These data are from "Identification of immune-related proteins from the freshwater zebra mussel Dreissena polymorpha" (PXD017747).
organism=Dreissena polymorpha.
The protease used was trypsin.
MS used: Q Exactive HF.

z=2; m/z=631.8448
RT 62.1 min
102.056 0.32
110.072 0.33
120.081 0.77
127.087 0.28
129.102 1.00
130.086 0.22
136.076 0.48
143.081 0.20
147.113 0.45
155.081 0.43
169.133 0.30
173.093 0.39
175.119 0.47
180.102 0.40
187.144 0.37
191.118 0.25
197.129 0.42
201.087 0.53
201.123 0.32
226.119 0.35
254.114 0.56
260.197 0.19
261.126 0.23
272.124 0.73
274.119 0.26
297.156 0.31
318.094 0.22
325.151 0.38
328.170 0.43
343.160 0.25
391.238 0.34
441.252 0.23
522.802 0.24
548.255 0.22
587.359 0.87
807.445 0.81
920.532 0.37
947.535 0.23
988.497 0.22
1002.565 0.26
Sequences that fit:
- EAAAIGYPVMIK (99%)
Theoretical neutral mass: 1261.6740 Da
Precursor error: +0.8 ppm
Matched intensity: 60%
Bond coverage: 8 of 11
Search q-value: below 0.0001
From protein: Methylcrotonoyl-CoA carboxylase subunit alpha, mitochondrial (DPMN_100243, A0A9D4LFF0)
Organism: Dreissena polymorpha
Observed mass: 1261.675 Da
Peak labels: 129.102: y1-H2O, 587.359: y5, 807.445: y7, 272.124: b3, 254.114: b3-H2O, 201.087: b2, 136.076: imm Y, 147.113: y1, 328.170: internal-PVM, 197.129: internal-PV, 173.093: a2, 325.151: b4-H2O, 920.532: y8, 391.238: y3, 102.056: a1, 169.133: internal-PV-CO, 343.160: b4, 441.252: internal-PVMI, 130.086: y1-NH3, 143.081: internal-AA, 260.197: y2